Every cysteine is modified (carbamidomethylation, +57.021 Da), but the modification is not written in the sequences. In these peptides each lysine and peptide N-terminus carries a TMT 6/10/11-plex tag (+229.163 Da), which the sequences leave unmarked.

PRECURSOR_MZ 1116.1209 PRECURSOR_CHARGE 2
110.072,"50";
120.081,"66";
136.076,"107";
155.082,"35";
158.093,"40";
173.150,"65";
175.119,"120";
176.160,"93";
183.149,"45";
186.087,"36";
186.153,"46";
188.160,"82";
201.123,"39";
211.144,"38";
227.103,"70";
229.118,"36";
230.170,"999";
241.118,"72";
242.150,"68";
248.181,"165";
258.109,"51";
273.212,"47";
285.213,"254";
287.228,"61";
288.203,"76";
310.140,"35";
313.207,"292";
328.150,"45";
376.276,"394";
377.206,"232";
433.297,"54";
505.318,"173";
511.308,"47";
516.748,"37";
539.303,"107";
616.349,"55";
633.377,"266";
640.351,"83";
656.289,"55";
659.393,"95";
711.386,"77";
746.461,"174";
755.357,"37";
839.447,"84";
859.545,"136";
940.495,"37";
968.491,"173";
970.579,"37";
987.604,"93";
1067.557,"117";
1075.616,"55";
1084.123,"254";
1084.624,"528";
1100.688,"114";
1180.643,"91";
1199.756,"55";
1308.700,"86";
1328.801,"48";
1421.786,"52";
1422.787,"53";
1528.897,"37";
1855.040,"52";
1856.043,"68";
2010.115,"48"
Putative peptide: M(ox)PETAQEVLQLIQEK
Certainty: very strong, 99%
Modified residues: oxidation on M1 | Chemical formula: C92[13C]8H169N21[15N]2O31S | Calculated mass: 2230.2285 Da | Intensity explained: 65% | Observed mass: 2230.227 Da | Order not fixed by the main ion series: P2-Q6
Annotation:
| m/z | ion |
|---|---|
| 230.170 | whole tag |
| 1084.624 | parent-CH4SO++ isotope |
| 376.276 | y1+ |
| 633.377 | y3+ |
| 1084.123 | parent-CH4SO++ |
| 377.206 | b1+ |
| 746.461 | y4+ |
| 968.491 | b7-CH4SO+ |
| 505.318 | y2+ |
| 859.545 | y5+ |
| 1067.557 | b8-CH4SO+ |
| 1100.688 | y7+ |
| 539.303 | b3-CH4SO+ |
| 987.604 | y6+ |
| 1180.643 | b9-CH4SO+ |
| 1308.700 | b10-CH4SO+ |
| 839.447 | b6-CH4SO+ |
| 640.351 | b4-CH4SO+ |
| 711.386 | b5-CH4SO+ |
| 1856.043 | y14+ isotope |
| 1199.756 | y8+ |
| 616.349 | y3-NH3+ |
| 656.289 | internal PETAQE |
| 1422.787 | b11-CH4SO+ isotope |
| 1855.040 | y14+ |
| 1421.786 | b11-CH4SO+ |
| 1328.801 | y9+ |
| 328.150 | internal PET |
| 970.579 | y6-NH3+ |
| 310.140 | internal PET-H2O |

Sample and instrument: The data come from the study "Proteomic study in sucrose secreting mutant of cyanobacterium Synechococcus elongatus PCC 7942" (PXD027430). Sample: Synechococcus elongatus PCC 7942 = FACHB-805. Proteomic analysis of a Synechococcus elongatus PCC 7942 strain engineered for inducible sucrose secretion, to see how sucrose export changes the proteome. Samples were TMT-labelled and pooled, so the single run holds several conditions mixed together. The sample: strain: PCC 7942. Proteins were subjected to digestion with trypsin. Source instrument: Q Exactive HF.